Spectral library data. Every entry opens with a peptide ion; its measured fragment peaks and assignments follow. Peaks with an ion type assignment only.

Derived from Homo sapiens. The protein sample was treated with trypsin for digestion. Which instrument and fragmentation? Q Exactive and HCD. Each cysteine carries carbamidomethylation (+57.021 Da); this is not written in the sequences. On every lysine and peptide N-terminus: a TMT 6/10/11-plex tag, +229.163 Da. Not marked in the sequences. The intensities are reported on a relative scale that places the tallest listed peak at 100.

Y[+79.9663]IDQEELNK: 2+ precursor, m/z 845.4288
1087.445 (22) [b6]
989.545 (9) [y6]
958.411 (8) [b5]
836.425 (8) [precursor-H2O^2]
701.308 (64) [b3]
603.402 (13) [y3]
586.283 (9) [b2]
558.286 (8) [a2]
490.318 (10) [y2]
473.199 (36) [b1]
445.206 (19) [a1]
376.275 (29) [y1]
230.170 (100) [intact tag]
Probability: 0.99